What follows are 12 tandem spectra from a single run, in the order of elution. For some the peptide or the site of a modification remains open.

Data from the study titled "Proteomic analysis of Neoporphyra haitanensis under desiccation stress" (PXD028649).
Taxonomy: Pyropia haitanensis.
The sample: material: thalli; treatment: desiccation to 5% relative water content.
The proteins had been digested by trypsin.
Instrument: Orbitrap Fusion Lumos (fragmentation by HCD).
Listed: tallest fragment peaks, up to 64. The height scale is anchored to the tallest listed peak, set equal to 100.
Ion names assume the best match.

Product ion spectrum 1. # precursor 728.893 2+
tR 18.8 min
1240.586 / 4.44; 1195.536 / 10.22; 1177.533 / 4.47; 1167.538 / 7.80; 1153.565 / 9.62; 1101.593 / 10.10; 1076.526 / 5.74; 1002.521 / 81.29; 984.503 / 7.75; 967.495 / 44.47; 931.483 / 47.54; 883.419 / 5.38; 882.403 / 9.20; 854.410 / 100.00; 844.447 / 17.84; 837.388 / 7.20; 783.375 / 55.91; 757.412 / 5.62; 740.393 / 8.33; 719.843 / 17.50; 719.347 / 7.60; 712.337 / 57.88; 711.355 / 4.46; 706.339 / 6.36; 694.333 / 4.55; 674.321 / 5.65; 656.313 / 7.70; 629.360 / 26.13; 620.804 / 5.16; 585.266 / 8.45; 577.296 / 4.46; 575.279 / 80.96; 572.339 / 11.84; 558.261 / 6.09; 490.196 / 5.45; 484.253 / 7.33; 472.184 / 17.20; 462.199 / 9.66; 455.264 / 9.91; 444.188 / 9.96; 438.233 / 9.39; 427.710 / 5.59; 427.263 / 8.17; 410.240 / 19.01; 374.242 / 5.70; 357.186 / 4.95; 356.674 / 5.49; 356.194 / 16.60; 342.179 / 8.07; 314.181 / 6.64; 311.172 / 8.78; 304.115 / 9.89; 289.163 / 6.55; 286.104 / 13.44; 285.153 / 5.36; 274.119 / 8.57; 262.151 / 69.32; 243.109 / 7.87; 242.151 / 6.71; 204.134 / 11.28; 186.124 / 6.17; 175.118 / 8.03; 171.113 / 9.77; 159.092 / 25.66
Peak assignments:
204.134,y2
374.242,y4
572.339,y6
629.360,y7
757.412,y8
844.447,y9
931.483,y10
1002.521,y11
1101.593,y12
171.113,b2
242.151,b3
356.194,b4
455.264,b5
186.124,y2-H2O
740.393,y8-NH3
984.503,y11-H2O
438.233,b5-NH3
427.263,a5
243.109,internal GAN
342.179,internal GANV
Best match: LGANVASSQGPTGLGK
Certainty: 0.99
Monoisotopic mass: 1455.7682 Da | Bond coverage: 11 of 15 | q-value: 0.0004

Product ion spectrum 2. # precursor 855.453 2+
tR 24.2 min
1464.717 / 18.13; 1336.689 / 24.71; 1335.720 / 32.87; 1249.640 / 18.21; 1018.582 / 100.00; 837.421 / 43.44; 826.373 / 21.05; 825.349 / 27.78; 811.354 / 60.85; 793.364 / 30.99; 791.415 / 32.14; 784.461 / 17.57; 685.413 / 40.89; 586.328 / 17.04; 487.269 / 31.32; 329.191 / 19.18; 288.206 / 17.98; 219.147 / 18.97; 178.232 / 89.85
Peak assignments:
329.191,y3
487.269,y5
586.328,y6
784.461,y8
1018.582,y10
1335.720,y13
219.147,a2
Best match: VFQSETPHVVVGTPGR
Certainty: 0.90
Monoisotopic mass: 1708.8897 Da | Bond coverage: 6 of 15 | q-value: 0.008

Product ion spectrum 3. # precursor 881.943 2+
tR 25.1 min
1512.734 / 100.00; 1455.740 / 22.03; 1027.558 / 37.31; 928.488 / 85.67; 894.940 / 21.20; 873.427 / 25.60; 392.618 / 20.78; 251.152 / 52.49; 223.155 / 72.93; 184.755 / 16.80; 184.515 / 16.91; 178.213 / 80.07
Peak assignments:
928.488,y10
1027.558,y11
1512.734,y16
251.152,b2
223.155,a2
873.427,parent-NH3^2
Best match: HIGPDTDVPAGDIGVSGR
Certainty: 0.60
Lower-ranked matches: another sequence or form (prob. 0.40)

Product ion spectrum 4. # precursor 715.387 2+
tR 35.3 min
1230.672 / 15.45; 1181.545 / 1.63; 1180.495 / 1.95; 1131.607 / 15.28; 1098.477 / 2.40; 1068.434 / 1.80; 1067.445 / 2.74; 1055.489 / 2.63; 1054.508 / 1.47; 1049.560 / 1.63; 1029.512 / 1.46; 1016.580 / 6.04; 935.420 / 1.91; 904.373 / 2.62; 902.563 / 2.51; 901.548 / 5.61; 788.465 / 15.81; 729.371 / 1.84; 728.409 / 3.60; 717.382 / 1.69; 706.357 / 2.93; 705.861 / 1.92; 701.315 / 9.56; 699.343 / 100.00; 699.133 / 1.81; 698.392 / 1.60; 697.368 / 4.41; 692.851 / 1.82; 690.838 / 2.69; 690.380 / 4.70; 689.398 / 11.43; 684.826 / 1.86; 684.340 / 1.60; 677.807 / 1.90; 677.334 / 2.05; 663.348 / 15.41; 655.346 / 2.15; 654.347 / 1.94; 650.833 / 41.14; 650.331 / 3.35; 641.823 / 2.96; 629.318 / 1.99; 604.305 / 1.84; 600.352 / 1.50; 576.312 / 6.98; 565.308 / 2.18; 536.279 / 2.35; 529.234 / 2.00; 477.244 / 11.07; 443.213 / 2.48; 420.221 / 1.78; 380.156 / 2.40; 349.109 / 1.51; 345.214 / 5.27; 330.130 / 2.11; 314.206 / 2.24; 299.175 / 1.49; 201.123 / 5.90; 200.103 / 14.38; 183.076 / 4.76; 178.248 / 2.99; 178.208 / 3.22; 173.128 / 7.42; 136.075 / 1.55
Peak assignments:
420.221,y4
477.244,y5
576.312,y6
689.398,y7
788.465,y8
901.548,y9
1016.580,y10
1131.607,y11
1230.672,y12
200.103,b2
299.175,b3
529.234,b5
183.076,b2-NH3
1049.560,b11-H2O
330.130,internal VDD
443.213,internal VDDI
Best match: AQVDDIVLVGGSTR
Certainty: 0.99
Monoisotopic mass: 1428.7573 Da | Bond coverage: 9 of 13 | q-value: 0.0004

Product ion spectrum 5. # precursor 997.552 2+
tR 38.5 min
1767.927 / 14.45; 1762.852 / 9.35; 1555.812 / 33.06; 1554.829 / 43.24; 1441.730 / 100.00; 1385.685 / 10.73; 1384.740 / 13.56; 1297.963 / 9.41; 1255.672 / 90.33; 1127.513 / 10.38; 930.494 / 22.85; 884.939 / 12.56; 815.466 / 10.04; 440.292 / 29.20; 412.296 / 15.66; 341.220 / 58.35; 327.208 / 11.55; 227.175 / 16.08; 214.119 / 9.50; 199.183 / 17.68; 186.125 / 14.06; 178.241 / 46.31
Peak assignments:
815.466,y8
930.494,y9
1255.672,y12
1441.730,y14
1554.829,y15
1767.927,y17
227.175,b2
341.220,b3
440.292,b4
199.183,a2
412.296,a4
186.125,internal NV-CO
214.119,internal NV
Best match: IINVIGEPIDDRGPIGSTK
Certainty: 0.90
Monoisotopic mass: 1993.0844 Da | Bond coverage: 7 of 18 | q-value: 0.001

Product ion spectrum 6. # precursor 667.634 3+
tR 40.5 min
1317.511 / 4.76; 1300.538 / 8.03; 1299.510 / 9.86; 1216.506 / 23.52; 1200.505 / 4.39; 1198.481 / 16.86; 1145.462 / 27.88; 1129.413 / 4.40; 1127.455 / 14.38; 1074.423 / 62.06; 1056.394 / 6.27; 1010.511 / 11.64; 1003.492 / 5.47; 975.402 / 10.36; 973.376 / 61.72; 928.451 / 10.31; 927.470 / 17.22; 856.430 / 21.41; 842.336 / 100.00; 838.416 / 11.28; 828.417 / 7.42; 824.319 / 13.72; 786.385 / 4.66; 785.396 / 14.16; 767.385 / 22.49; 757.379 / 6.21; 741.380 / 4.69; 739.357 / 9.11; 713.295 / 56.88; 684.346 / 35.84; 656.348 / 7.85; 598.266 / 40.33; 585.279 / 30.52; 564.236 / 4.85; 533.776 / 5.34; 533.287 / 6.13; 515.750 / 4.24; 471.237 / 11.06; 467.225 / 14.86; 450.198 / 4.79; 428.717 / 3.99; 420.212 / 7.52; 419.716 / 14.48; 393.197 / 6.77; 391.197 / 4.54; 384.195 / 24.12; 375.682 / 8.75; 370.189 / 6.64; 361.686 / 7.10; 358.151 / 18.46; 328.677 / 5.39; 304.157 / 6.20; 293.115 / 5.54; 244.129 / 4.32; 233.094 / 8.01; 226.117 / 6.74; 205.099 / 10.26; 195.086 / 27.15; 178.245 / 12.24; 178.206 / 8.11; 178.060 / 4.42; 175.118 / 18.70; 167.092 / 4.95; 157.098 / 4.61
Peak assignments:
175.118,y1
467.225,y3
598.266,y4
713.295,y5
842.336,y6
973.376,y7
1074.423,y8
1145.462,y9
1216.506,y10
195.086,b2
358.151,b3
471.237,b4
585.279,b5
684.346,b6
785.396,b7
393.197,b7^2
856.430,b8
428.717,b8^2
927.470,b9
450.198,y3-NH3
824.319,y6-H2O
1127.455,y9-H2O
1198.481,y10-H2O
767.385,b7-H2O
384.195,b7-H2O^2
838.416,b8-H2O
419.716,b8-H2O^2
1010.511,b10-H2O
167.092,a2
656.348,a6
205.099,internal TM-CO
226.117,internal TAA-H2O
233.094,internal TM
244.129,internal TAA
293.115,internal YE
391.197,internal YLN
Best match: GHYLNVTAATMEDMYER
Certainty: 0.99
Monoisotopic mass: 1999.8768 Da | Bond coverage: 14 of 16 | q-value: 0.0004

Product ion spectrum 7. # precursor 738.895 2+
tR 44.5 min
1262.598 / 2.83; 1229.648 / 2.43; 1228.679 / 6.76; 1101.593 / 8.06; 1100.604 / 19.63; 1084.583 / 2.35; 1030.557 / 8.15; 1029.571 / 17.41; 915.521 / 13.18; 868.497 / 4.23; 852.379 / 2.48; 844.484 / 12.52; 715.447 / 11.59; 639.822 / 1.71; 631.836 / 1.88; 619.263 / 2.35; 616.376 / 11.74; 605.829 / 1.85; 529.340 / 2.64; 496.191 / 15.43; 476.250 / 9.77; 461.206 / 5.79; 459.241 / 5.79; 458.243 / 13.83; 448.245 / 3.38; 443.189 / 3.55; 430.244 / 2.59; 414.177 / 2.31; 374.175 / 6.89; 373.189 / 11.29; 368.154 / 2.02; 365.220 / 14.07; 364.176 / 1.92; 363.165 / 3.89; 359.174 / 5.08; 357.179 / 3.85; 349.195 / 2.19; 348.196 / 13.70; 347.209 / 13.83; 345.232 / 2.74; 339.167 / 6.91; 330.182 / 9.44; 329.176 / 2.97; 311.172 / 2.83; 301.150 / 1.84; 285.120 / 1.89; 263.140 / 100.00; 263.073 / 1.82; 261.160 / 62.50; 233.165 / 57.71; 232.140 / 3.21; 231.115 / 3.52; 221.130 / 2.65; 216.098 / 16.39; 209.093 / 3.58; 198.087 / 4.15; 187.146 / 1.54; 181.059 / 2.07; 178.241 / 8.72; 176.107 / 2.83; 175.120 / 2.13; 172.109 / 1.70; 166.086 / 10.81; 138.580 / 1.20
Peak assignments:
175.120,y1
232.140,y2
529.340,y5
616.376,y6
715.447,y7
844.484,y8
915.521,y9
1029.571,y10
1100.604,y11
1228.679,y12
605.829,y12-H2O^2
231.115,b2-H2O
359.174,b3-H2O
221.130,a2
Best match: FTQANAEVSALLGR
Certainty: 0.99
Monoisotopic mass: 1475.7732 Da | Bond coverage: 10 of 13 | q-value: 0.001

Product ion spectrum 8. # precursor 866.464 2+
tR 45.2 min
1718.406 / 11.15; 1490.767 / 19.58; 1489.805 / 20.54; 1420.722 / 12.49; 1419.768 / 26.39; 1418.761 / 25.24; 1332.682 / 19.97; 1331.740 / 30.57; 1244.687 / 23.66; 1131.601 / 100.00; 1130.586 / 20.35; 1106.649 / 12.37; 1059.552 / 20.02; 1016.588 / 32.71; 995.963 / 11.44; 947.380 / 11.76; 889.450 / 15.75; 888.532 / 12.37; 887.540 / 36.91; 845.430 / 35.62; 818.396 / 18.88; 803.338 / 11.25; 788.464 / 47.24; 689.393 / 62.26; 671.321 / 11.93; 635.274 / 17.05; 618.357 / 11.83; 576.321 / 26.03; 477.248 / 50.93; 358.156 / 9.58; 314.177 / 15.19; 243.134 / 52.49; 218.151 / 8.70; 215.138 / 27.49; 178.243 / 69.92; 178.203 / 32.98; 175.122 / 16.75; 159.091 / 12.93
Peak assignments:
175.122,y1
477.248,y5
576.321,y6
689.393,y7
788.464,y8
887.540,y9
1016.588,y10
1131.601,y11
1244.687,y12
1331.740,y13
1418.761,y14
1489.805,y15
243.134,b2
314.177,b3
215.138,a2
1419.768,y14 M+1
Best match: LEASSIDEVVLVGGSTR
Certainty: 0.99
Monoisotopic mass: 1730.9050 Da | Bond coverage: 12 of 16 | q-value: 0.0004

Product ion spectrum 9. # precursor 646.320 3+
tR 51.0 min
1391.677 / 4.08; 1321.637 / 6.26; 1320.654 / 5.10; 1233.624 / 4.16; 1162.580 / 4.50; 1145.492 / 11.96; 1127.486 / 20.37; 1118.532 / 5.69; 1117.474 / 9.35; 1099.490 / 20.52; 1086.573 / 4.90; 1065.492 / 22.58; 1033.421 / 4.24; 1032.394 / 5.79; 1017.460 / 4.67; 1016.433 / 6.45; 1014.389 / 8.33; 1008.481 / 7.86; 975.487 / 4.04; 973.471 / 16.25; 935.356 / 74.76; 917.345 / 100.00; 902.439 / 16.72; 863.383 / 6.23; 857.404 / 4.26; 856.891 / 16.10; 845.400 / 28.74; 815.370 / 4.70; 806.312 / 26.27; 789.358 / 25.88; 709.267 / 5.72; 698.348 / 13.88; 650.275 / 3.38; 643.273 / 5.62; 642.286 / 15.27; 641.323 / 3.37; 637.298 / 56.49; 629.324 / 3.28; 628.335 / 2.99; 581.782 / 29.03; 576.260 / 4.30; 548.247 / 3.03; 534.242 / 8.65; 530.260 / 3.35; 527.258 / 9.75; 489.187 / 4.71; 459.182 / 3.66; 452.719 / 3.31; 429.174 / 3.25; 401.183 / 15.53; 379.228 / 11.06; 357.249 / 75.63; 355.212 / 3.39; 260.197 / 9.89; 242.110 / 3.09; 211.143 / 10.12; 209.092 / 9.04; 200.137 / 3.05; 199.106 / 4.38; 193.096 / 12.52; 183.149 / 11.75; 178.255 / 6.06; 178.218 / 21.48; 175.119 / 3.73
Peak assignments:
355.212,y3
527.258,y5
642.286,y6
789.358,y7
902.439,y8
973.471,y9
1086.573,y10
1233.624,y11
1320.654,y12
1391.677,y13
242.110,b3-H2O
Best match: GTTGTQASFLALFDGDHAK
Certainty: 0.90
Monoisotopic mass: 1935.9327 Da | Bond coverage: 10 of 18 | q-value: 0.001

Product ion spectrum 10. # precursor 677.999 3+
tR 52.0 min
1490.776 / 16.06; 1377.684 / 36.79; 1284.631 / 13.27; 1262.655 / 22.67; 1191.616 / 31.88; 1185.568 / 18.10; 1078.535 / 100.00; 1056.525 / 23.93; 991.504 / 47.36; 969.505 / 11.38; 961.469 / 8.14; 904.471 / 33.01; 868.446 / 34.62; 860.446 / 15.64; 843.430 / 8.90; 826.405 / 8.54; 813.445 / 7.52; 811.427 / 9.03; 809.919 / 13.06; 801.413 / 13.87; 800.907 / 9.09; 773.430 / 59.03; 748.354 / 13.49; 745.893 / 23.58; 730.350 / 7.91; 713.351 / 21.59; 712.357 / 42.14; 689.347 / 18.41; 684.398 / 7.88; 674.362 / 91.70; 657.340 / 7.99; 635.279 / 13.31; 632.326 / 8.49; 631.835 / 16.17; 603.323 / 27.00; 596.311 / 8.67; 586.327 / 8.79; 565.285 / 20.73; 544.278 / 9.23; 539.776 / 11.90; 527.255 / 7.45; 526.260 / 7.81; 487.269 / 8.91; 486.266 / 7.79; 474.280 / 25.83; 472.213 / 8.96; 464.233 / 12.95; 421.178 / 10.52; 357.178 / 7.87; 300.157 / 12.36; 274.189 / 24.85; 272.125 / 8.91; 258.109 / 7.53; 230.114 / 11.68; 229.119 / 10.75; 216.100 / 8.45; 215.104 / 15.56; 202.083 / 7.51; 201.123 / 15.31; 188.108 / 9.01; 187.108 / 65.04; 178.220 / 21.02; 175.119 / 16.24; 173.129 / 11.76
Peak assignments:
464.233,y4
565.285,y5
712.357,y6
811.427,y7
868.446,y8
969.505,y9
1056.525,y10
1185.568,y11
1284.631,y12
215.104,b2
272.125,b3
472.213,b5
635.279,b6
748.354,b7
730.350,b7-H2O
187.108,a2
258.109,internal GAE
357.178,internal VGAE
Best match: DVGAEYIVESTGVFTTTDK
Certainty: 0.99
Monoisotopic mass: 2030.9684 Da | Bond coverage: 13 of 18 | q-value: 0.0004

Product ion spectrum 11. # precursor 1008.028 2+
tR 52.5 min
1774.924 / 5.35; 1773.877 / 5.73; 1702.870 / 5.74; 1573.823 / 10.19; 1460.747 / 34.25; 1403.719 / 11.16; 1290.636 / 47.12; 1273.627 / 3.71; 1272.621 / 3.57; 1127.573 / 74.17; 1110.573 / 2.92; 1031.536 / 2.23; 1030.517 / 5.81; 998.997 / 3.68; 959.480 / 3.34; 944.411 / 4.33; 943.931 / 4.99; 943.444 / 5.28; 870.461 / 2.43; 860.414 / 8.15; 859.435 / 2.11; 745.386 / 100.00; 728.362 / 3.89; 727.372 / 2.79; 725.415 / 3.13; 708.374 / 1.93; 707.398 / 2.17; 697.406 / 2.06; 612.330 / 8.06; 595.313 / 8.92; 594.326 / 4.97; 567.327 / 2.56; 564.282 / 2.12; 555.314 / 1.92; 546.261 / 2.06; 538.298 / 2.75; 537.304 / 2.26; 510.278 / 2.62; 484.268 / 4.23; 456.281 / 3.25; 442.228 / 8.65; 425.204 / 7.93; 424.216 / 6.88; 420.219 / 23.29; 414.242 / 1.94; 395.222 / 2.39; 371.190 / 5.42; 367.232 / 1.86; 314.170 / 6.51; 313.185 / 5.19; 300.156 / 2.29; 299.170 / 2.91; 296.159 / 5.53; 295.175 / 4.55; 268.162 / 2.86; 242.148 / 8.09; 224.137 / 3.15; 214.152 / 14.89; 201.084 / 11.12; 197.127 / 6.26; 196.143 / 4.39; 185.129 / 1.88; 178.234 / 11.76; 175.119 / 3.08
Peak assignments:
175.119,y1
420.219,y4
745.386,y7
860.414,y8
959.480,y9
1030.517,y10
1127.573,y11
564.282,y11^2
1290.636,y12
1403.719,y13
1460.747,y14
1573.823,y15
1702.870,y16
1773.877,y17
242.148,b2
313.185,b3
442.228,b4
555.314,b5
612.330,b6
725.415,b7
727.372,y7-H2O
728.362,y7-NH3
1272.621,y12-H2O
1273.627,y12-NH3
224.137,b2-H2O
295.175,b3-H2O
296.159,b3-NH3
424.216,b4-H2O
425.204,b4-NH3
537.304,b5-H2O
594.326,b6-H2O
595.313,b6-NH3
707.398,b7-H2O
870.461,b8-H2O
214.152,a2
185.129,internal IA
300.156,internal ELG
314.170,internal IAE
371.190,internal AELG
Best match: QIAELGIYPAVDPLDSASR
Certainty: 0.99
Monoisotopic mass: 2014.0371 Da | Bond coverage: 13 of 18 | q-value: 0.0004

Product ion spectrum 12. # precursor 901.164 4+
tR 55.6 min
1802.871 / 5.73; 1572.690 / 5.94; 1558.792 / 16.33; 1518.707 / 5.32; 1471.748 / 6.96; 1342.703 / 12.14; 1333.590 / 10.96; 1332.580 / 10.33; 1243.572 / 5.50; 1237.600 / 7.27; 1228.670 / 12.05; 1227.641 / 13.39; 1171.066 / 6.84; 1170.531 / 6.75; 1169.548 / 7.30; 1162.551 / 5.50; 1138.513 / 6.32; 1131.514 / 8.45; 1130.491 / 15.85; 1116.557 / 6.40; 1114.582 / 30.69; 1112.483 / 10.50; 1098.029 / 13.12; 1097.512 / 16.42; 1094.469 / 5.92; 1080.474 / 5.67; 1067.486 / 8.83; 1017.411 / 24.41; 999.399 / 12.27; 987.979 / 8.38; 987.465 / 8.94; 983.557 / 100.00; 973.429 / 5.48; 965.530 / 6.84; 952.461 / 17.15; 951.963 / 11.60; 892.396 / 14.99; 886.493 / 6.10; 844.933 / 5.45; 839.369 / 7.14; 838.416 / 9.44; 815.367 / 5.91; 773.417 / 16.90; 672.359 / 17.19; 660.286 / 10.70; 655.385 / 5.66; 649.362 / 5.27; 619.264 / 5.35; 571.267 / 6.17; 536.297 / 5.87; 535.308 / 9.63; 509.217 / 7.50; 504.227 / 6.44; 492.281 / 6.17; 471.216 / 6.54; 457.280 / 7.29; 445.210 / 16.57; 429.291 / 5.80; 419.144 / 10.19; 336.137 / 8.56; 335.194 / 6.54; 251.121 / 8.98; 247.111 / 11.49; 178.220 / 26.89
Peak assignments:
335.194,y3
535.308,y5
672.359,y6
773.417,y7
886.493,y8
983.557,y9
492.281,y9^2
1114.582,y10
1342.703,y12
1471.748,y13
1558.792,y14
951.963,y17^2
987.465,y18^2
1097.512,y20^2
1171.066,y21^2
1138.513,y32^3
419.144,b4
660.286,b7
1017.411,b11
1130.491,b12
965.530,y9-H2O
1162.551,y21-NH3^2
999.399,b11-H2O
1112.483,b12-H2O
336.137,internal MFG
649.362,internal PLTHSL
952.461,y17^2 M+1
Best match: TSDDLGAGDQGIMFGYATNESEDLMPLTHSLSTK
Certainty: 0.99
Monoisotopic mass: 3600.6236 Da | Bond coverage: 19 of 33 | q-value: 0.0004